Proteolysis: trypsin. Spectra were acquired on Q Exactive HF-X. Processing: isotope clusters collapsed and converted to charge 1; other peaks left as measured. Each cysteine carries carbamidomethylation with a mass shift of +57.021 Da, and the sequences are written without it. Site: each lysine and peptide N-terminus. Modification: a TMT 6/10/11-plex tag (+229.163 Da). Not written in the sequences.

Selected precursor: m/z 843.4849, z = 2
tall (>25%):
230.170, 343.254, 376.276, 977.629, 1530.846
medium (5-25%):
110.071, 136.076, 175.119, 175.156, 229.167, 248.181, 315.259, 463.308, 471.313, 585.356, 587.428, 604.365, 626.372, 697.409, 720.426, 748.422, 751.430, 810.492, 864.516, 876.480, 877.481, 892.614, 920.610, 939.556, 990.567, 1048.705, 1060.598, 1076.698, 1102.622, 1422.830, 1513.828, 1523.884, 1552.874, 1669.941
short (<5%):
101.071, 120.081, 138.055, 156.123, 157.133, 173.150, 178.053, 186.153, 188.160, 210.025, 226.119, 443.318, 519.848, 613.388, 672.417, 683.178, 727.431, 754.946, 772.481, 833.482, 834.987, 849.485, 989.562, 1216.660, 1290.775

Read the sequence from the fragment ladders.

The precursor sits at m/z 843.4849 with charge 2+, so the neutral mass is 1684.955 Da.

The y ions, taken from the C-terminus, build up from water plus a proton (19.018):
y1 376.276: +357.258 = K(+229.16)
y2 463.308: +87.032 = S
y3 626.372: +163.064 = Y
y4 697.409: +71.037 = A
y5 810.492: +113.083 = L/I
Taking the last y ion from MH+ leaves 875.47 = an open gap

We read the b series from the N-terminus, starting from a proton (1.007):
b1 343.254: +342.247 = L/I with the terminal +229.16
b2 471.313: +128.059 = Q
b3 585.356: +114.043 = N
b4 748.422: +163.066 = Y
b5 876.480: +128.058 = Q
b6 989.562: +113.082 = L/I
b7 1060.598: +71.036 = A
Subtract the last b ion from the whole peptide (MH+, less water): 607.35 = an open gap

The peptide that matches is LQNYQLAYSK, with a calculated mass of 1684.955 Da. The ladders do not distinguish L from I.

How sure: very high, 99%
Peak identities: {"376.276": "y1", "463.308": "y2", "626.372": "y3", "697.409": "y4", "810.492": "y5", "343.254": "b1", "471.313": "b2", "585.356": "b3", "748.422": "b4", "876.480": "b5", "989.562": "b6", "1060.598": "b7", "315.259": "a1", "443.318": "a2", "720.426": "a4", "101.071": "imm Q", "136.076": "imm Y", "230.170": "tag ion"}